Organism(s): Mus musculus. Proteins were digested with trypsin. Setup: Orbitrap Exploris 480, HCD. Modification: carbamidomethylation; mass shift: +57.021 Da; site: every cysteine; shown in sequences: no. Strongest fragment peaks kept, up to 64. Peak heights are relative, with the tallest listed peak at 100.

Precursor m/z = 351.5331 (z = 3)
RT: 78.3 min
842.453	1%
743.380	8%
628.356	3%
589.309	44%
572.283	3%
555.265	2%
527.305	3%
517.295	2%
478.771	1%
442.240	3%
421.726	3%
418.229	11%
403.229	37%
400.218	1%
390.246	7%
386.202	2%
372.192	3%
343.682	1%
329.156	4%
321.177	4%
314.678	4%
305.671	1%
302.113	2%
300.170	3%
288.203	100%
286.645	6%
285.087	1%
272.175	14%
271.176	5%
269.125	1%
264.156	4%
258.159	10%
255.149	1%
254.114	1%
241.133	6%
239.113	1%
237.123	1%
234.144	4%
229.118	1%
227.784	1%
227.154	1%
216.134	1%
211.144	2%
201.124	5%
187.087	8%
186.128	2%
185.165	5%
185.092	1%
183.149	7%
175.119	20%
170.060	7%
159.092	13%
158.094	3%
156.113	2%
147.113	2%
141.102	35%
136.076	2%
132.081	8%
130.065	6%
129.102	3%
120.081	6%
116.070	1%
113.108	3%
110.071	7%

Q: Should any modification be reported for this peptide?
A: No.

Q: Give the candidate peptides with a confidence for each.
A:
- PLVDTHSKR, probability 99%

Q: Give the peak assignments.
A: {"immonium H": 110.07, "y1-NH3": 158.09, "y1": 175.12, "a2": 183.15, "b2": 211.14, "y4-H2O++": 255.15, "y4++": 264.16, "y5-H2O++": 305.67, "y5++": 314.68, "y6++": 372.19, "y3": 390.25, "y7++": 421.73, "y4": 527.31, "y5": 628.36, "y6": 743.38, "y7": 842.45}

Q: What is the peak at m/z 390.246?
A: The signal at m/z 390.246 is annotated y3: the last 3 residues (SKR), charge 1+.